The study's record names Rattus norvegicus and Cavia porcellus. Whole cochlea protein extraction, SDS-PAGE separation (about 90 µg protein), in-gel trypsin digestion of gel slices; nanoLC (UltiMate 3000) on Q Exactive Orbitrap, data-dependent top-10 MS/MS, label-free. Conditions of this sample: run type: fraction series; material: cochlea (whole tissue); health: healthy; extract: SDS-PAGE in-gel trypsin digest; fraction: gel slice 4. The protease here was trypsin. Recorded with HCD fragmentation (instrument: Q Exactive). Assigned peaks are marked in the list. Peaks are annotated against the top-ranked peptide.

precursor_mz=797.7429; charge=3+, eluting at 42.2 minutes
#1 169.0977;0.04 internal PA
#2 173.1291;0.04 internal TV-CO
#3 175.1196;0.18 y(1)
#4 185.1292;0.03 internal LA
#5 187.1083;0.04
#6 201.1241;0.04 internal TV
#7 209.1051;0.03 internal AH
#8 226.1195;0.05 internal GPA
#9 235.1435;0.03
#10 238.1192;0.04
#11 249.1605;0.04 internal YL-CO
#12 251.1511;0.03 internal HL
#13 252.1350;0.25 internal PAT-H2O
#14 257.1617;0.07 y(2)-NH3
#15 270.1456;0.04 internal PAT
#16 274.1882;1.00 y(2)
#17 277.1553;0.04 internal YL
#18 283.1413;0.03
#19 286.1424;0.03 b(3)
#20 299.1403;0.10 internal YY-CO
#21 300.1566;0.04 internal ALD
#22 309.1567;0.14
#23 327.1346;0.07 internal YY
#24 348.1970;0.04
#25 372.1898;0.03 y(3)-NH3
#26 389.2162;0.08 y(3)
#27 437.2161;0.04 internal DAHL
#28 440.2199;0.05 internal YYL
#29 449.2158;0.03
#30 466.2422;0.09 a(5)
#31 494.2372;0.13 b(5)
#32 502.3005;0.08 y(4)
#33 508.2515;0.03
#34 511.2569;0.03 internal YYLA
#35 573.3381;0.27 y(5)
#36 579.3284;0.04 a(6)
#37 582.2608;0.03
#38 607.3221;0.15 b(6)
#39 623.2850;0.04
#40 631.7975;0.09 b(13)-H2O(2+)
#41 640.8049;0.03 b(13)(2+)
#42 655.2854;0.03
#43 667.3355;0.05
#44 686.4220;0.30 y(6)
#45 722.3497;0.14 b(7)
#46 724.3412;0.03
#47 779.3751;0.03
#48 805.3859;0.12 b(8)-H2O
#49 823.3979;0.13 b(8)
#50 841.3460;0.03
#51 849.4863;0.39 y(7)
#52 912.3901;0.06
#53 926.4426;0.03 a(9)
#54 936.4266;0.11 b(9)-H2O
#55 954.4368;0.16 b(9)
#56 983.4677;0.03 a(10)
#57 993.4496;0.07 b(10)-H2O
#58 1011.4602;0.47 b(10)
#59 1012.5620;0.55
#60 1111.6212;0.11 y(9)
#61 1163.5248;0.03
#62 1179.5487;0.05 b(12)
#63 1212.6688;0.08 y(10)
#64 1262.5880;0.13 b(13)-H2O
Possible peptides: {"VADAHLDTMGPATVYYLALDVR": "secure, 99%"}
Modified residues: none | Formula: C107H167N27O33S | Calculated monoisotopic mass: 2390.1940 Da | Intensity explained: 82% | Backbone bonds with an ion: 16 of 21 | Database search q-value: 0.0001 | Organism: Cavia porcellus | Order taken from the database: V1-D3, A4-H5, P11-A12, V14-Y15